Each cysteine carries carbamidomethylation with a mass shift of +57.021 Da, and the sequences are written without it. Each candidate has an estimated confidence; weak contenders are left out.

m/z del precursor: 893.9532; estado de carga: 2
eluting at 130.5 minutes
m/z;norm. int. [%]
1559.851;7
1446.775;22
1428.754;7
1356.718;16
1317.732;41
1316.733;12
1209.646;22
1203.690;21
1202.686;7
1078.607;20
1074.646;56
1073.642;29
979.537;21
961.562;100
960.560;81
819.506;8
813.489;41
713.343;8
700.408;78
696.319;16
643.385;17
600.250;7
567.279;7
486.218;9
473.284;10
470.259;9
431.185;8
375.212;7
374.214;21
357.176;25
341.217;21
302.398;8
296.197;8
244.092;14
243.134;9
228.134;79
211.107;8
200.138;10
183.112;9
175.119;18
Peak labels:
y1 175.119
y7 819.506
y8 979.537
y9 1078.607
y10 1209.646
y11 1356.718
b5 431.185
Proposed sequence: SASNAFMVCGVLYVLR, probability 90%
Chemical formula: C79H127N21O22S2
Precursor error: +0.7 ppm
Intensity explained: 12%
Backbone bonds with an ion: 6 of 15
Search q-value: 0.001
Residues the ladder does not order: S1-A5, G10-L15
Likely co-fragmented peptide: LNLENEIFIGGLVGAAR/2 at m/z 893.50, with b2 228.134, b3 341.217, y4 374.214, b4 470.259, y5 473.284, y7 643.385, y8 700.408, b6 713.343, y9 813.489, y10 960.560, y11 1073.642, y12 1202.686, y13 1316.733

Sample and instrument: Species listed for the study: Mus musculus and Rattus norvegicus. Experimental condition: material: brain membrane fraction; treatment: none (input membranes); method: Q Exactive HF-X, HCD top25. Proteolytic enzyme: trypsin. For these spectra the fragmentation method was HCD.